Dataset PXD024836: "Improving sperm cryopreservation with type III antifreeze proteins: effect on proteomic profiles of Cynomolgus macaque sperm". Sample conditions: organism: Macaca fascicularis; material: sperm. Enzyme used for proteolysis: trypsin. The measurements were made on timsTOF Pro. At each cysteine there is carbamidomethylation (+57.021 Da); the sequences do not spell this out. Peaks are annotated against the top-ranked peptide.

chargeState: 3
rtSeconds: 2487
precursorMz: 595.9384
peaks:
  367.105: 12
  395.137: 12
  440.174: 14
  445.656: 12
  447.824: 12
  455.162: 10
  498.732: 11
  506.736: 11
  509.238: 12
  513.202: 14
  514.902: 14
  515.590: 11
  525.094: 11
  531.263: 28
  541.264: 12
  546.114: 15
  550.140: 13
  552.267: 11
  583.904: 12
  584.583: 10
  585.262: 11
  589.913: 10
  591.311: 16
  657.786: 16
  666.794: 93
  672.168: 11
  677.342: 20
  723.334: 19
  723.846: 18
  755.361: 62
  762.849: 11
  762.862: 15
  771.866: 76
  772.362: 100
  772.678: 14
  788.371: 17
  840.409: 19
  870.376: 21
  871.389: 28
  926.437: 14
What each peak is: 531.26 [y4+] | 870.38 [y7+] | 666.79 [y11++] | 723.33 [y12++] | 771.87 [y13++] | 657.79 [y11-H2O++] | 762.86 [y13-H2O++] | 772.36 [y13++ iso1]
Call: DQPLFDSLDHSPQMR
Confidence: good
Mods: none
Formula: C76H116N22O26S
Calculated monoisotopic mass: 1784.8152 Da
Precursor mass error: -12.2 ppm
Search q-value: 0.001